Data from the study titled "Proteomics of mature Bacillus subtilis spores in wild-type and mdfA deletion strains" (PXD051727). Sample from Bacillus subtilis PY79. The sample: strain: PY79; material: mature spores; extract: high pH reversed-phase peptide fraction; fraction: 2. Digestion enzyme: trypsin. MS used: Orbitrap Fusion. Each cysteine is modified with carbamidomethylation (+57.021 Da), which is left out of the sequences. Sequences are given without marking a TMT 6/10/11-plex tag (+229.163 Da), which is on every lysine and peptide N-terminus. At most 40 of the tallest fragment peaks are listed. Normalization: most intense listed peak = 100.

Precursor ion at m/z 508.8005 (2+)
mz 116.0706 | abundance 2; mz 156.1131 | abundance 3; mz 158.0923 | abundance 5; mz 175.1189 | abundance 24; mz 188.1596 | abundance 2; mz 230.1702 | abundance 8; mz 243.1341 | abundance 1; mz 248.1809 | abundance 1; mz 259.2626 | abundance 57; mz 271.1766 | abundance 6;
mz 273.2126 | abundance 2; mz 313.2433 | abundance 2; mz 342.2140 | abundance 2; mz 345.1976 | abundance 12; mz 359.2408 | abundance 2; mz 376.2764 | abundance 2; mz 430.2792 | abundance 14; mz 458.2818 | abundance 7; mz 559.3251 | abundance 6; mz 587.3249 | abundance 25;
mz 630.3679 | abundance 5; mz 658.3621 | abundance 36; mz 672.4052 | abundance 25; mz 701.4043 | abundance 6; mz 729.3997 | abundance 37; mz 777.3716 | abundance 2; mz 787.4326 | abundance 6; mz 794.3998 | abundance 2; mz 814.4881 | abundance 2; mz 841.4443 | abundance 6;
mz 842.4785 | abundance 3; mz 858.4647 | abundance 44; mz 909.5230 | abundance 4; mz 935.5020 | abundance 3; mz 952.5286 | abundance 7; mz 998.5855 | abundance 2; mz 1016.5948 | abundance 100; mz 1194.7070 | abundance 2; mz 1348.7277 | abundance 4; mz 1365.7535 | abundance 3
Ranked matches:
1) DIEAALR [almost certain, 99%]
Calculated mass: 1015.5865 Da
Precursor mass error: -0.1 ppm
Explained intensity: 68%
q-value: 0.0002
From protein: Ribokinase (rbsK, P36945)
Location: 257-263
Organism: Bacillus subtilis
Order not fixed by the main ion series: none
Explained peaks:
158.0923 y_1-NH3
175.1189 y_1
230.1702 tag ion
243.1341 internal IE
271.1766 y_2-NH3
342.2140 y_3-NH3
345.1976 b_1
359.2408 y_3
430.2792 y_4
458.2818 b_2
559.3251 y_5
587.3249 b_3
630.3679 a_4
658.3621 b_4
672.4052 y_6
701.4043 a_5
729.3997 b_5
814.4881 a_6
842.4785 b_6
1016.5948 prec